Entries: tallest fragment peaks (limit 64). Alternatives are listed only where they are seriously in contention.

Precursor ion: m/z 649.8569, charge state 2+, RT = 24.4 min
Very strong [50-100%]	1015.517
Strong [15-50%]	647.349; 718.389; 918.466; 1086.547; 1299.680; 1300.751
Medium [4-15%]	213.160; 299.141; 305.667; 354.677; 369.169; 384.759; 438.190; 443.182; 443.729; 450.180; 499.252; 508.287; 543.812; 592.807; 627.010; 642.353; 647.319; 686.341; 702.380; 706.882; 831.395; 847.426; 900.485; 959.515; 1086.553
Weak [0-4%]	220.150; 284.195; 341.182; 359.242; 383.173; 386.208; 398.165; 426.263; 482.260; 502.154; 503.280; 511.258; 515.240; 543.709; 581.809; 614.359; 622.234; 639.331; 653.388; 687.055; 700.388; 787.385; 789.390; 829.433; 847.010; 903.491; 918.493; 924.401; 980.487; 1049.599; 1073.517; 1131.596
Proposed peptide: IVAPAEASSNLAR
Assignment confidence: 0.99
Modified residues: none
Elemental formula: C55H95N17O19
Mass error: +0.2 ppm
Intensity explained: 42%
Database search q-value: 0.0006
Protein: Glutamyl-tRNA(Gln) amidotransferase subunit A (gatA, B8GZJ5)
Position in protein: 314-326
Observed mass: 1297.699 Da
Marked peaks:
- 1015.52: y10
- 718.39: y7
- 918.47: y9
- 647.35: y6
- 1086.55: y11
- 847.43: y8
- 499.25: y10-H2O++
- 213.16: b2
- 386.21: SNLA internal
- 284.20: b3
- 359.24: y3

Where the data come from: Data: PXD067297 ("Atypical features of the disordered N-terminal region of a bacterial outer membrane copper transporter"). Organism(s): Caulobacter vibrioides NA1000. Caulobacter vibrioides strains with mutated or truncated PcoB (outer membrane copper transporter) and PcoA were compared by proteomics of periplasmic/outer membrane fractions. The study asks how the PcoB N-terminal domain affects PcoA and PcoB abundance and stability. Sample conditions: strain: NA1000; medium: PYE. The proteins had been digested by trypsin. Tandem mass spectra were obtained on timsTOF Pro.